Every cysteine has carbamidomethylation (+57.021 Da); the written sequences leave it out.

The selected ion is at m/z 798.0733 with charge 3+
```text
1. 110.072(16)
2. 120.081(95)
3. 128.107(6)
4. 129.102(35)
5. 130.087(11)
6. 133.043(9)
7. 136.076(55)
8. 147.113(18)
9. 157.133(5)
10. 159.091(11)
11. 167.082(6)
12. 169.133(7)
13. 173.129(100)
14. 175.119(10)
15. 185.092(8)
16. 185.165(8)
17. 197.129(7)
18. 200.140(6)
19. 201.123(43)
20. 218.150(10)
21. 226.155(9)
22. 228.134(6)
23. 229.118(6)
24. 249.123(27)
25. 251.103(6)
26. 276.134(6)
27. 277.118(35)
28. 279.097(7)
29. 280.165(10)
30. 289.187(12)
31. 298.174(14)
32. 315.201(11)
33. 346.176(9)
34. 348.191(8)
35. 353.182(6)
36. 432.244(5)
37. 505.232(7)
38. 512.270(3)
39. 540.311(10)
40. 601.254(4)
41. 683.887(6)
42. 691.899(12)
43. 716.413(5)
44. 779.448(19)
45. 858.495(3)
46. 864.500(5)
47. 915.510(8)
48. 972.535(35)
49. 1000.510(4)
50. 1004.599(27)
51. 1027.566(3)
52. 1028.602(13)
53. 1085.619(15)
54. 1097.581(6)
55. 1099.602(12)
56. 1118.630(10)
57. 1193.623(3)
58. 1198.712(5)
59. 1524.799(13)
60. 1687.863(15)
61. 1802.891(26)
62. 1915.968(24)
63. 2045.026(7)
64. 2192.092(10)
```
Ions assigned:
120.081 immonium F
129.102 y1-H2O
130.087 y1-NH3
136.076 immonium Y
147.113 y1
173.129 a2
200.140 y2-H2O
201.123 b2
218.150 y2
226.155 internal PK
229.118 internal ID
249.123 internal FE-CO
251.103 internal DY-CO
276.134 internal FQ
277.118 internal FE
279.097 internal DY
289.187 y3
348.191 b3
505.232 internal FEID
716.413 internal PKPFFV
779.448 y7
1004.599 y9
1118.630 y10
1524.799 y13
1687.863 y14
1802.891 y15
1915.968 y16
2045.026 y17
2192.092 y18
Possible sequences:
* SIFEIDYFQMNPKPFFVAAK: 99%
Molecular formula: C116H166N24O29S | Calculated mass: 2391.1973 Da | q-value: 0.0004 | Protein match: protein acetyllysine N-acetyltransferase (NEMVEDRAFT_v1g83259, A7RIU3) | Species: Nematostella vectensis | Observed mass: 2391.198 Da | Order not fixed by the main ion series: S1-I2, F8-M10, P12-K13, P14-V17

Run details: Sample origin: Nematostella vectensis. Protease for the digest: trypsin. The instrument in this experiment was Q Exactive. Where isotope peaks gave a fragment's charge, it was converted to its singly charged m/z.